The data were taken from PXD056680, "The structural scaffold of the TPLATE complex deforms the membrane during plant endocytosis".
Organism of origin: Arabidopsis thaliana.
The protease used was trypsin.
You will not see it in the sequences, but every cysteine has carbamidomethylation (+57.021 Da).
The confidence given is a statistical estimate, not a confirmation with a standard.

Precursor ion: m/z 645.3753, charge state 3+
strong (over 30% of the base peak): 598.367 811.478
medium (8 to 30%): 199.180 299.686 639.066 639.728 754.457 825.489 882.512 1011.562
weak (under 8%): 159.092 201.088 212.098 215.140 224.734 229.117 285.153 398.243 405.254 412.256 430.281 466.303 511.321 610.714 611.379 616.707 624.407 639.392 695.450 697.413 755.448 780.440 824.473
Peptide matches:
1. LINAVIAEVEAGGVPALAAR | 99%
Modified residues: none; Elemental formula: C86H148N24O26; Calculated mass: 1933.0997 Da; Backbone bonds with an ion: 11 of 19; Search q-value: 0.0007; Precursor neutral mass: 1933.104 Da; Residues the ladder does not order: L1-A4, G13-V14, P15-A16, L17-R20
Annotation: y4 (430.281) | y6 (598.367) | y6++ (299.686) | y8 (754.457) | y9 (811.478) | y10 (882.512) | y11 (1011.562) | b4 (412.256) | b5 (511.321) | b6 (624.407) | b7 (695.450) | b8 (824.473) | a2 (199.180) | internal AE (201.088) | internal EV (229.117) | internal NAV (285.153)